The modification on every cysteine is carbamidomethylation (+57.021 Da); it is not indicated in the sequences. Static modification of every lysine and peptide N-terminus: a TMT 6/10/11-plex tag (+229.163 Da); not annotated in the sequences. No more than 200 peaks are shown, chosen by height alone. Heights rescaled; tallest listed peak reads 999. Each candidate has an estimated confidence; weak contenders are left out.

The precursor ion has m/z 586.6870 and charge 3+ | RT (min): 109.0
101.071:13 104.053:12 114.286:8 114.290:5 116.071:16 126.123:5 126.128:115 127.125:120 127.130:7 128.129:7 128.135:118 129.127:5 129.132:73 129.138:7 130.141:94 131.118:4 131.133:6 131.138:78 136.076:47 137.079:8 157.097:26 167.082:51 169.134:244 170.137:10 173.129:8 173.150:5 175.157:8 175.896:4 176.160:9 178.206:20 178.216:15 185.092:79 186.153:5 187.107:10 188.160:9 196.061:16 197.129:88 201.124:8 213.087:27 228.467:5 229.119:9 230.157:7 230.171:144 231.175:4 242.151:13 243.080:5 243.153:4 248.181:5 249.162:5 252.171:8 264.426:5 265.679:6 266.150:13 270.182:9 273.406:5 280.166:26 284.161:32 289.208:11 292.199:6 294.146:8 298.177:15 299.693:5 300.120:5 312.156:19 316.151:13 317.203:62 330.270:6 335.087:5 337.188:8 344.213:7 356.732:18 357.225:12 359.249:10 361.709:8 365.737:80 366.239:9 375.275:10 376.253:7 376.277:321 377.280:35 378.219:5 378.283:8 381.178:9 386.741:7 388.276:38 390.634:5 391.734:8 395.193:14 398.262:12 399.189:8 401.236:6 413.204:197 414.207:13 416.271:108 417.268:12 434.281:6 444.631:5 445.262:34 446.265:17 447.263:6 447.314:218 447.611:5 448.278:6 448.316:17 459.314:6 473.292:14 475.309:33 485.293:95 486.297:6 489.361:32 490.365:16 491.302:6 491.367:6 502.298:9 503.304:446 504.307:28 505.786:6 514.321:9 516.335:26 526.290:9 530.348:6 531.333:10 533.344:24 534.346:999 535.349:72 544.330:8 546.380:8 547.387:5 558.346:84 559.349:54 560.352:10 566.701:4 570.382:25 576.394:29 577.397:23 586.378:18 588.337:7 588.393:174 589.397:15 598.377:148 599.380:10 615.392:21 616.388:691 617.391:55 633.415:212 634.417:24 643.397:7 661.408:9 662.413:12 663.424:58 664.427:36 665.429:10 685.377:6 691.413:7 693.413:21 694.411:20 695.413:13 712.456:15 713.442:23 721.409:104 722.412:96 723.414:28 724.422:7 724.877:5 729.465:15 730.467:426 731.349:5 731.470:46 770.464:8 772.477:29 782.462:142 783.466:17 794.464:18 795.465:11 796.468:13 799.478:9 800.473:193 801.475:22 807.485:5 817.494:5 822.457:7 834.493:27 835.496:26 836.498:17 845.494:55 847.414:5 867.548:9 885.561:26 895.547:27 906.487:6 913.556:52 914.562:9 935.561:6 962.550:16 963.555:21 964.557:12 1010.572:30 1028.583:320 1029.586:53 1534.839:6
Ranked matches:
1. SVSLPSLDPVSAK 99%
Precursor error: +2.9 ppm
Intensity explained: 81%
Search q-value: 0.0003
Source protein: Vitellogenin domain-containing protein (APOB, A0ABI7X5H2)
Residues: 637-649
Organism: Felis catus
Assigned peaks:
534.346	y3
616.388	b4
503.304	b3
730.467	y5
376.277	y1
1028.583	b8
169.134	internal PV-28
447.314	y2
633.415	y4
413.204	internal PSLD
800.473	b6
588.393	a4
598.377	b4-18
230.171	tag ion
782.462	b6-18
127.125	reporter
128.135	reporter
126.128	reporter
416.271	b2
485.293	b3-18
130.141	reporter
197.129	internal PV
365.737	y5(2+)
185.092	internal PS
131.138	reporter
129.132	reporter
535.349	y3+i
317.203	b1
845.494	y6
617.391	b4+i
1029.586	b8+i
913.556	b7
167.082	internal PS-18
731.470	y5+i
388.276	a2
377.280	y1+i
475.309	a3
284.161	internal PVS
1010.572	b8-18
772.477	a6
504.307	b3+i
895.547	b7-18
213.087	internal DP
157.097	internal PS-28
280.166	internal SLP-18
516.335	y3-18
885.561	a7
634.417	y4+i
713.442	b5
801.475	b6+i
312.156	internal DPV
356.732	y5-18(2+)
448.316	y2+i
783.466	b6-18+i
298.177	internal SLP
589.397	a4+i
712.456	y5-18
316.151	internal SLD
266.150	internal PVS-18
414.207	internal PSLD+i
398.262	b2-18
357.225	y5-17(2+)
289.208	a1
187.107	internal VS
599.380	b4-18+i
359.249	y1-17
170.137	internal PV-28+i
366.239	y5(2+)+i
229.119	internal LD
914.562	b7+i
173.129	internal SL-28
201.124	internal SL
378.283	y1+2i
399.189	internal DPVS
129.138	reporter
128.129	reporter
127.130	reporter
486.297	b3-18+i
131.133	reporter
126.123	reporter
129.127	reporter
231.175	tag ion+i

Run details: Material from Felis catus was analysed. Proteolysis was carried out with trypsin. Instrument: Orbitrap Fusion Lumos.